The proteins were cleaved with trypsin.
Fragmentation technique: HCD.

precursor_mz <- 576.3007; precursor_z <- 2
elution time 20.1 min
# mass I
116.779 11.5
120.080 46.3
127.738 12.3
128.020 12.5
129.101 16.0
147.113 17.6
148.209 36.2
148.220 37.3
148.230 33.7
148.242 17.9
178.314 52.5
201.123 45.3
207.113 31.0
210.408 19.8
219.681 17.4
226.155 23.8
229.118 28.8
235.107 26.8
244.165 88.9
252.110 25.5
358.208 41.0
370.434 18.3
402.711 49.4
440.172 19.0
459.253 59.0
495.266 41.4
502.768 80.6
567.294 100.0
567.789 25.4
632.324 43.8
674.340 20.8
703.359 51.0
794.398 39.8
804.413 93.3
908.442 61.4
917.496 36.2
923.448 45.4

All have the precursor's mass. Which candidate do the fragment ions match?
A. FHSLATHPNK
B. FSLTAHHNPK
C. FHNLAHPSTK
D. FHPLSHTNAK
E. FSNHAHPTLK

The answer is B.

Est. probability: 0.99
Matched peaks:
120.080  F immonium
129.101  y1-H2O
147.113  y1
201.123  int. SL
207.113  a2
226.155  y2-H2O
235.107  b2
244.165  y2
252.110  int. HN
358.208  y3
402.711  y7(2+)
459.253  y8(2+)
495.266  y4
502.768  y9(2+)
567.294  precursor-H2O(2+)
567.789  precursor-NH3(2+)
632.324  y5
703.359  y6
794.398  b7
804.413  y7
908.442  b8
917.496  y8